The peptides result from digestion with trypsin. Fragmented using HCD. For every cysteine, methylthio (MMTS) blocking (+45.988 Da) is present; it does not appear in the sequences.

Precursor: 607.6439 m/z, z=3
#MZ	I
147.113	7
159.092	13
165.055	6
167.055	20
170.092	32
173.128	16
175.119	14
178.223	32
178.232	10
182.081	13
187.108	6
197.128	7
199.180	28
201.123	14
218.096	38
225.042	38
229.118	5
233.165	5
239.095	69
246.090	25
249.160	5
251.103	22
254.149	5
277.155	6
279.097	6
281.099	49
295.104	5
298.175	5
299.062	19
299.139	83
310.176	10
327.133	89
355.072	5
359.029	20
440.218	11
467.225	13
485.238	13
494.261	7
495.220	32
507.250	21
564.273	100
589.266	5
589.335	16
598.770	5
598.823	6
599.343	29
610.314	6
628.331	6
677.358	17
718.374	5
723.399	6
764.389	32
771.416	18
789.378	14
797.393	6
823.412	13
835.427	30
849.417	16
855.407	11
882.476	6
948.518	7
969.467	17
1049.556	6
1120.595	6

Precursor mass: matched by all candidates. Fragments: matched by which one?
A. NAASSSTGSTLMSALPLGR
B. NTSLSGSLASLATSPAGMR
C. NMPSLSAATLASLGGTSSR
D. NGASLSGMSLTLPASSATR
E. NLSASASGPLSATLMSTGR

C, namely NMPSLSAATLASLGGTSSR. Matched ions (b and y): 1 for A, 1 for B, 10 for C, 1 for D and 3 for E.

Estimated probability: 99%
Peak identities:
175.119  y1
507.250  y5
564.273  y6
677.358  y7
764.389  y8
835.427  y9
948.518  y10
1049.556  y11
1120.595  y12
246.090  b2
855.407  b9-H2O
969.467  b10-NH3
218.096  a2
298.175  internal PSL